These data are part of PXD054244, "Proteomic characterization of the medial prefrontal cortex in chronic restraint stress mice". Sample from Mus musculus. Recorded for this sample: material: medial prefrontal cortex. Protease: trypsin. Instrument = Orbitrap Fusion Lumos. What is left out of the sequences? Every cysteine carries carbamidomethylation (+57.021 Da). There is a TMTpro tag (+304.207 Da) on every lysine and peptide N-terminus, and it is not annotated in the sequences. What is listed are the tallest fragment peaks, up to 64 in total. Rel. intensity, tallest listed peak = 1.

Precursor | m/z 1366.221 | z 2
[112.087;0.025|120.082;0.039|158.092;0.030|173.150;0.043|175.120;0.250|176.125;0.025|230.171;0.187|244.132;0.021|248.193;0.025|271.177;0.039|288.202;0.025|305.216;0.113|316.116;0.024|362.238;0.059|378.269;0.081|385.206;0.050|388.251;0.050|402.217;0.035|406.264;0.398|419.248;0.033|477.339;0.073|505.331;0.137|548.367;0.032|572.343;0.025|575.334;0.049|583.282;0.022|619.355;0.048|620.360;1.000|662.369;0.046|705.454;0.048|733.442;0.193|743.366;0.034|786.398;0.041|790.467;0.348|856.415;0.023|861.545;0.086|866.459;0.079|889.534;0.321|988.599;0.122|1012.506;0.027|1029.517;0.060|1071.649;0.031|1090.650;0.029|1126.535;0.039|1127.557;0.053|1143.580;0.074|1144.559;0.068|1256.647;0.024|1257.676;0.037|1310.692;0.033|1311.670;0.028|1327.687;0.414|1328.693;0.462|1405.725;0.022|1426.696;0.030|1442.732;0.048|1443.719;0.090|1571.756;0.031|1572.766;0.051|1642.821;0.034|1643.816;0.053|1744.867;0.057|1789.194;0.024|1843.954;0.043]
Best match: TVDIGVVTAEDALNYGFSGVMLR - 0.99
Monoisotopic mass: 2730.4223 Da; Share of listed intensity explained: 80%; Bonds covered: 19 of 22; Source protein: NADH dehydrogenase [ubiquinone] iron-sulfur protein 2, mitochondrial (Ndufs2, Q91WD5); Organism: Mus musculus; Residues whose order the peaks leave open: T8-A9, G16-F17, G19-V20
Fragment matches: b3 at 620.36, y12 iso1 at 1328.69, y12 at 1327.69, b1 at 406.26, b5 at 790.47, b6 at 889.53, y1 at 175.12, b4 at 733.44, b2 at 505.33, b7 at 988.60, tag ion at 305.22, a6 at 861.55, a1 at 378.27, y8 at 866.46, y10 at 1143.58, a2 at 477.34, y9 at 1029.52, y14 iso1 at 1572.77, y5 at 575.33, y13 at 1442.73, a4 at 705.45, y6 at 662.37, y2-NH3 at 271.18, y10-NH3 at 1126.54, Imm-F at 120.08, y3-NH3 at 402.22, y3 at 419.25, y14 at 1571.76, b8-H2O at 1071.65, y1-NH3 at 158.09, y9-NH3 at 1012.51, y2 at 288.20, y1 iso1 at 176.13, Imm-R-NH3 at 112.09, y11 at 1256.65, internal-AED at 316.12, internal-SGV at 244.13